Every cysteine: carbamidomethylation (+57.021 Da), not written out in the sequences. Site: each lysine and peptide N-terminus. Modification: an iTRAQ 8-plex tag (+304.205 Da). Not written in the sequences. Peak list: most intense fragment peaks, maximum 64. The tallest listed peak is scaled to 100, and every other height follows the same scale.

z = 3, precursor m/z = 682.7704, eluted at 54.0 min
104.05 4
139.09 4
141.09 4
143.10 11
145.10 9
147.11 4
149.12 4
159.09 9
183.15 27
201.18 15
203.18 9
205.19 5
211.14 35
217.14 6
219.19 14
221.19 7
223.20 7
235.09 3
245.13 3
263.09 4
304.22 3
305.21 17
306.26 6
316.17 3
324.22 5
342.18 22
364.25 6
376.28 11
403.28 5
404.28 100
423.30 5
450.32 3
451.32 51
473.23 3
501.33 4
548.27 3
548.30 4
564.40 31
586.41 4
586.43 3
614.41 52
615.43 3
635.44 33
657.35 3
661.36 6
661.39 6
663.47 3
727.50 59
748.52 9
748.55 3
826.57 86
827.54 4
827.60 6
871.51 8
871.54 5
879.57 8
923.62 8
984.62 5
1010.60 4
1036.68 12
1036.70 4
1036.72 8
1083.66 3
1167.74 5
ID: VPIIVPIMMLAIK
Assignment confidence: 0.99
Not ruled out: none close
PTMs: only the fixed ones
Chemical formula: C83[13C]14H172N20[15N]2O20S2
Calculated mass: 2045.2970 Da
Matched intensity: 69%
Measured neutral mass: 2045.289 Da
Explained peaks:
imm M	104.05
int PI-CO	183.15
int PI	211.14
int MLA	316.17
int PII	324.22
int PIM	342.18
a1+	376.28
b1+	404.28
y1+	451.32
b2+	501.33
y2+	564.40
a3+	586.43
b3+	614.41
y3+	635.44
b4+	727.50
y4+	748.52
b5+	826.57
y5+	879.57
b6+	923.62
y6+	1010.60
b7+	1036.70
b8+	1167.74

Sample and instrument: The biological source of the sample is Felis catus. Sample conditions: time: 7 days post-infection. The peptides come from proteins digested with trypsin. Acquired on TripleTOF 5600.